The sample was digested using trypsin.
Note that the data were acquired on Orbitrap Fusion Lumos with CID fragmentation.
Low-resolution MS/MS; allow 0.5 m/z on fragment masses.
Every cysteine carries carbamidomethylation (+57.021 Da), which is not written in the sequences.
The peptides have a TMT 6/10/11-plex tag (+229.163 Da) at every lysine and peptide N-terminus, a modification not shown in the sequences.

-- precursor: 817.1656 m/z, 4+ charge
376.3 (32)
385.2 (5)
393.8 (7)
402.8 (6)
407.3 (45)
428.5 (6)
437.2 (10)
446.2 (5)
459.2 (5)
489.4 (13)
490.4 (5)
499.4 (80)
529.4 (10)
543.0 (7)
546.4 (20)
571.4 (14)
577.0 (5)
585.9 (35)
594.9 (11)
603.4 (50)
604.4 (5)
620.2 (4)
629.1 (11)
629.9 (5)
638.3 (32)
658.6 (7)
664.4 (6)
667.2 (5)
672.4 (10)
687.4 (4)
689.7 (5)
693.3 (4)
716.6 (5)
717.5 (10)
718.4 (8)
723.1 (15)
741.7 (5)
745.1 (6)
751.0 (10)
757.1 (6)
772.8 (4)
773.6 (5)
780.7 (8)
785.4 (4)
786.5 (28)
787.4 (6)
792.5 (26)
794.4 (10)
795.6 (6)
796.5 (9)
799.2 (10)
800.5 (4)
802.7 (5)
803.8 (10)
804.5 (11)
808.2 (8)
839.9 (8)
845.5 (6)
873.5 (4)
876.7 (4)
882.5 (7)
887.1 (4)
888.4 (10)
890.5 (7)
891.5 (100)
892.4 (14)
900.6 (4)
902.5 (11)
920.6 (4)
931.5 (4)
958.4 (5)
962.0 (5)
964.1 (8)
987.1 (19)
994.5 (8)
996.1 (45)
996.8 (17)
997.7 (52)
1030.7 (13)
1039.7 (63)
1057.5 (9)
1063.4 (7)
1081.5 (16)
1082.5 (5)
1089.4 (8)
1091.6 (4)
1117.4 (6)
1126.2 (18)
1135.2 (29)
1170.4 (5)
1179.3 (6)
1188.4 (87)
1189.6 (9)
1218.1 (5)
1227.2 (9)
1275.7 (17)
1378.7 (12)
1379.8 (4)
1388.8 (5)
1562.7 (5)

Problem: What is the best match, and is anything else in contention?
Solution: MQNNSSPSISPNTSFTSDGSPSPLGGIK (0.99)

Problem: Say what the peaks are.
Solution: 376.3 is y1+ | 489.4 is y2+ | 546.4 is y3+ | 603.4 is y4+ | 716.6 is y5+ | 407.3 is y6++ | 900.6 is y7+ | 997.7 is y8+ | 499.4 is y8++ | 543.0 is y9++ | 571.4 is y10++ | 629.1 is y11++ | 672.4 is y12++ | 723.1 is y13++ | 839.9 is y15++ | 890.5 is y16++ | 996.1 is y18++ | 1039.7 is y19++ | 1188.4 is y22++ | 717.5 is b4+ | 804.5 is b5+ | 891.5 is b6+ | 594.9 is b9++ | 638.3 is b10++ | 962.0 is b16++ | 1091.6 is b19++ | 1135.2 is b20++ | 1227.2 is b22++ | 529.4 is y3-NH3+ | 795.6 is y6-H2O+ | 987.1 is y18-H2O++ | 1030.7 is y19-H2O++ | 786.5 is b5-H2O+ | 873.5 is b6-H2O+ | 1057.5 is b8-H2O+ | 902.5 is b15-H2O++ | 1126.2 is b20-H2O++ | 1218.1 is b22-H2O++ | 796.5 is y14++ or y6-NH3+ | 1275.7 is b10+ or b23++ | 490.4 is y2+ M+1 | 604.4 is y4+ M+1 | 892.4 is b6+ M+1

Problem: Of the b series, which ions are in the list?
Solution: b4, b5, b6, b9, b10, b16, b19, b20 and b22.

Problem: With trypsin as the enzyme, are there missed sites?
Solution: No, none.

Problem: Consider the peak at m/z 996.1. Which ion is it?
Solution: m/z 996.1: y18++, the last 18 residues (PNTSFTSDGSPSPLGGIK), charge 2+.

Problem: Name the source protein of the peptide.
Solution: 5'-3' exoribonuclease 2 (XRN2, Q9H0D6), residues 466 to 493.